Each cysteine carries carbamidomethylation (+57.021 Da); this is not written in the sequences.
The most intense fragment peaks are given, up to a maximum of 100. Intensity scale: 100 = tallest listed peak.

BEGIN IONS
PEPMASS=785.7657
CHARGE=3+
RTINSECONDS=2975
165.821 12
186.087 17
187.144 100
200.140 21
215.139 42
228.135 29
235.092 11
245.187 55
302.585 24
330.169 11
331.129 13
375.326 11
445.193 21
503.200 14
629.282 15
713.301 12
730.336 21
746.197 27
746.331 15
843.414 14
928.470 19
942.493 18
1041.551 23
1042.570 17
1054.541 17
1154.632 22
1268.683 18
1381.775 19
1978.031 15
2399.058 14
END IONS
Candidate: TIDDLKNQILNLTTDNANILL
Confidence in the match: secure, 99%
Other possibilities: n/a
Modifications: none | Chemical formula: C102H175N27O36 | Error: +2.5 ppm | Bond coverage: 10 of 20 | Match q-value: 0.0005 | Protein match: Keratin, type I cytoskeletal 10 (KRT10, P13645) | Peptide ends: one end was not made by the enzyme
Identified fragments: [(245.187, "y2"), (215.139, "b2"), (330.169, "b3"), (445.193, "b4"), (928.470, "b8"), (1041.551, "b9"), (1154.632, "b10"), (1268.683, "b11"), (1381.775, "b12"), (942.493, "b17^2"), (187.144, "a2"), (186.087, "NA internal"), (200.140, "LN-CO internal"), (228.135, "LN internal")]

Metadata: The sample analysed here came from Toxoplasma gondii RH. The study identifies interaction partners of the Toxoplasma gondii protein VMP1. Anti-HA immunoprecipitates from parasites expressing auxin-degradable, HA-tagged VMP1 (not treated with auxin) were compared with immunoprecipitates from the untagged parental line, in three experiments each. Sample conditions: strain: RH TIR1; material: tachyzoites grown in human foreskin fibroblasts; genotype: parental (RHTIR1); treatment: no auxin (IAA); time: 48 h post-infection; extract: anti-HA immunoprecipitate. Protease used: trypsin. Acquisition details: instrument Q Exactive HF, fragmentation HCD.